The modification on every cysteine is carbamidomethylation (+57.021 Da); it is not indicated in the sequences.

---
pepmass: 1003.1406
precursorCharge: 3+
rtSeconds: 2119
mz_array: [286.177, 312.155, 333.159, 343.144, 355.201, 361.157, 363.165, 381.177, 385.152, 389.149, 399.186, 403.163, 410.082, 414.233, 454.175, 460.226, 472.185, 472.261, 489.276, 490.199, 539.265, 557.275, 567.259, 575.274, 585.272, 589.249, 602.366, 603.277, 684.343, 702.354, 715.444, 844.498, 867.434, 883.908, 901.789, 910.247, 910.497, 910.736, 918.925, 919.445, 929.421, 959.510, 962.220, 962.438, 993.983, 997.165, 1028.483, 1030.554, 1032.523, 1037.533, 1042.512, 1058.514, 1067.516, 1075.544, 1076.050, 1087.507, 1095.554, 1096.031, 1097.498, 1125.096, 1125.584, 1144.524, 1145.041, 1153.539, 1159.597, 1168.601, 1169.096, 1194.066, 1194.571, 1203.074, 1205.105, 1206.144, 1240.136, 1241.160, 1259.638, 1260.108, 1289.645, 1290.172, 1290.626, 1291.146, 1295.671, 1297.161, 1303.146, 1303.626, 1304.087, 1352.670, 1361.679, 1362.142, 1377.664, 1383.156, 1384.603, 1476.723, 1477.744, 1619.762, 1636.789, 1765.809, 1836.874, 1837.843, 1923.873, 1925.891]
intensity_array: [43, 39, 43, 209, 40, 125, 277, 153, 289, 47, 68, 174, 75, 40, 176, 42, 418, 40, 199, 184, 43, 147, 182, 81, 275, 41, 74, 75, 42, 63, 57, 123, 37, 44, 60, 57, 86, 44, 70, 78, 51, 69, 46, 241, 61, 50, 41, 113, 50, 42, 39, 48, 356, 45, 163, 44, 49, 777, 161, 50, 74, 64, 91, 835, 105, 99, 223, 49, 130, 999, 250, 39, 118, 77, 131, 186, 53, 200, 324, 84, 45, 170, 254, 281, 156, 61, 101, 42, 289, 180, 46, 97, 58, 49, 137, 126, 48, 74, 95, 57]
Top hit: EICSIVDGPISAECVSMEADELIKEGR
Est. probability: 99%
Modifications: only the fixed ones
Backbone bonds with an ion: 21 of 26
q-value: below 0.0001
Protein match: Probable transaldolase (tal, Q1CZW4)
Measured neutral mass: 3006.400 Da
Fragment annotation: [(489.276, "y4"), (602.366, "y5"), (715.444, "y6"), (844.498, "y7"), (959.510, "y8"), (1030.554, "y9"), (1159.597, "y10"), (1290.626, "y11"), (1377.664, "y12"), (1476.723, "y13"), (1636.789, "y14"), (1765.809, "y15"), (1836.874, "y16"), (918.925, "y16++"), (1923.873, "y17"), (962.438, "y17++"), (1067.516, "y19++"), (1096.031, "y20++"), (1153.539, "y21++"), (1203.074, "y22++"), (1303.146, "y24++"), (1383.156, "y25++"), (403.163, "b3"), (490.199, "b4"), (603.277, "b5"), (702.354, "b6"), (414.233, "y7-NH3++"), (1619.762, "y14-NH3"), (1058.514, "y19-H2O++"), (1087.507, "y20-NH3++"), (1144.524, "y21-H2O++"), (1145.041, "y21-NH3++"), (1194.066, "y22-H2O++"), (1194.571, "y22-NH3++"), (385.152, "b3-H2O"), (472.185, "b4-H2O"), (585.272, "b5-H2O"), (684.343, "b6-H2O"), (343.144, "ICS-H2O internal"), (361.157, "ICS internal"), (389.149, "ECV internal"), (460.226, "CSIV internal")]

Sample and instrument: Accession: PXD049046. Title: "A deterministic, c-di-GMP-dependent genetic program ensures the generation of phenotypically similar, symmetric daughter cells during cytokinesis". The sample under study is from Myxococcus xanthus. The sample: material: cells; treatment: biotin 100 µM and cephalexin 35 µg/ml; time: 4 h; medium: 1% CTT liquid medium; extract: streptavidin enrichment of biotinylated proteins, on-bead tryptic digest. Enzyme used for proteolysis: trypsin. MS2 spectra: HCD, acquired on Orbitrap Exploris 480.